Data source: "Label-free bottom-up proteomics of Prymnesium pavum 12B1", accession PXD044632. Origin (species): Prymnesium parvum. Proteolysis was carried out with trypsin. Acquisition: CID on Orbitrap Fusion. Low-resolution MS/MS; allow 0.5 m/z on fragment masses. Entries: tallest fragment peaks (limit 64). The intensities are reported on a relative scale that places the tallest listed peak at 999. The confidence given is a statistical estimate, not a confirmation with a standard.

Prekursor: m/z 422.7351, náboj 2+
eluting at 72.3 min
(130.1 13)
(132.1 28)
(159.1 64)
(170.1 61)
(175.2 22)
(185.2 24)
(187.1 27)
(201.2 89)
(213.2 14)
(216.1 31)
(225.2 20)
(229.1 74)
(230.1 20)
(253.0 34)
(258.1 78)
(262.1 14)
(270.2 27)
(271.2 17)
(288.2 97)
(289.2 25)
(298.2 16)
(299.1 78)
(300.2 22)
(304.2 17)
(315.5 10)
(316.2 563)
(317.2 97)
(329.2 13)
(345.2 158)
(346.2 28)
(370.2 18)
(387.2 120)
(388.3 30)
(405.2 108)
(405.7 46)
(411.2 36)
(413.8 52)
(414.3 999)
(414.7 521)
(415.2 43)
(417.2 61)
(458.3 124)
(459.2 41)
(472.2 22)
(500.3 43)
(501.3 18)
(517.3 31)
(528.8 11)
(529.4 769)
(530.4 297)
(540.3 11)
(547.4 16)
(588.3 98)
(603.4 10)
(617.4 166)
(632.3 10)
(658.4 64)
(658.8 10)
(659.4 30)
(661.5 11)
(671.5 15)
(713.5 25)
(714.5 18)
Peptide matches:
- WEALGLR | 0.99
Monoisotopic mass: 843.4603 Da
Precursor mass error: -5.5 ppm
Intensity explained: 43%
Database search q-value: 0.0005
Protein match: Uncharacterized protein (AB1Y20_005325, A0AB34J5M3)
Precursor neutral mass: 843.456 Da
Peak annotations: [(175.2, "y1"), (288.2, "y2 or a2"), (316.2, "b2"), (345.2, "y3"), (387.2, "b3"), (388.3, "b3+i"), (413.8, "precursor-H2O(2+)"), (458.3, "y4"), (459.2, "y4+i"), (472.2, "a4"), (500.3, "b4"), (501.3, "b4+i"), (529.4, "y5"), (530.4, "y5+i"), (658.4, "y6")]